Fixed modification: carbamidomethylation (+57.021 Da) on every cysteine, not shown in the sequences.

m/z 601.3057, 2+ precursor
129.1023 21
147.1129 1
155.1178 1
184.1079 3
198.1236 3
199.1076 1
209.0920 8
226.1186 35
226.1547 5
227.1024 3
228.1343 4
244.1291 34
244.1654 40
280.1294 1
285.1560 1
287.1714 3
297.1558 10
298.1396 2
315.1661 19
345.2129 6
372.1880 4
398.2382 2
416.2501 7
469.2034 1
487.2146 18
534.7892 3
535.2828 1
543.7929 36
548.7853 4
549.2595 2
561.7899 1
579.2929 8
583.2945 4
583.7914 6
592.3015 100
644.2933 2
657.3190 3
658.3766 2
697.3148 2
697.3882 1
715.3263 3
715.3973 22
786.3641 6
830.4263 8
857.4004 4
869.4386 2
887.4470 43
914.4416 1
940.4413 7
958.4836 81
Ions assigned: 147.11: y1 +K, 244.17: y2 +P, 345.21: y3 +T, 416.25: y4 +A, 658.38: y6 +LE, 715.40: y7 +G, 830.43: y8 +D, 887.45: y9 +G, 958.48: y10 +A, 543.79: y11 2+ +K, 244.13: b2 +DK, 315.17: b3 +A, 372.19: b4 +G, 487.21: b5 +D, 657.32: b7 +GL, 786.36: b8 +E, 857.40: b9 +A, 129.10: y1-H2O, 226.15: y2-H2O, 398.24: y4-H2O, 697.39: y7-H2O, 869.44: y9-H2O, 534.79: y11-H2O 2+, 535.28: y11-NH3 2+, 226.12: b2-H2O, 227.10: b2-NH3, 297.16: b3-H2O, 298.14: b3-NH3, 469.20: b5-H2O, 940.44: b10-H2O, 287.17: a3, 592.30: precursor-H2O 2+, 199.11: internal TP
Best match: DKAGDGLEATPK 99%
Modifications: none
Molecular formula: C50H84N14O20
Calculated mass: 1200.5986 Da
Error: -1.5 ppm
Matched intensity: 91%
Measured neutral mass: 1200.597 Da
Residues the ladder does not order: none

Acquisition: Recorded for this sample: run type: standard. Precursor fragmentation: HCD. These are synthetic peptides, not a digest.